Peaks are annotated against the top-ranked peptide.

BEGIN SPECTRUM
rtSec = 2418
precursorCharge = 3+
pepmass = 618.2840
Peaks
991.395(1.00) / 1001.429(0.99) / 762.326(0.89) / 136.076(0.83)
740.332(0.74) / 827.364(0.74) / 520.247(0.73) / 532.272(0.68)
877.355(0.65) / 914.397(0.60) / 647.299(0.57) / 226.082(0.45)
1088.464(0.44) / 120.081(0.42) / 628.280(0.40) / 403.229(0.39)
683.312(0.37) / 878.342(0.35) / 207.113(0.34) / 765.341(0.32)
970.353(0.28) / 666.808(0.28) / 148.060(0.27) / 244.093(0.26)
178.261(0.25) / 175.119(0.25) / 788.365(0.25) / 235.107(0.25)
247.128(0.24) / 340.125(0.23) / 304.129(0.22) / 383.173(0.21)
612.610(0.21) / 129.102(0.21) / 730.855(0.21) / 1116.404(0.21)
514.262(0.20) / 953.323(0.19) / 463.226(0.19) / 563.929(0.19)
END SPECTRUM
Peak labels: Y immonium = 136.076; y1+ = 175.119; y6++ = 383.173; y13+++ = 563.929; p-NH3+++ = 612.610; y5+ = 628.280; y10++ = 666.808; y11++ = 730.855; b12-H2O++ = 762.326; y6+ = 765.341; y12++ = 788.365
Best hit: YNDKYYQLHDNSHR
Estimated probability: 0.90
Mods: none | Mass error: +0.7 ppm | Share of listed intensity explained: 24% | Bond coverage: 7 of 13 | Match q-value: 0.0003 | Protein match: Cargo-transport protein YPP1 (YPP1, P46951) | Location: 346-359

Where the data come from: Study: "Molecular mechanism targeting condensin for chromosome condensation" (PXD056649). Taxon: Saccharomyces cerevisiae. Conditions of this sample: material: recombinant full-length Sgo1 with condensin holo-complex; treatment: BS3 crosslinking; extract: gel band, GluC then trypsin digest. Enzymatic digestion was performed using trypsin. Analysis was carried out on Orbitrap Fusion Lumos.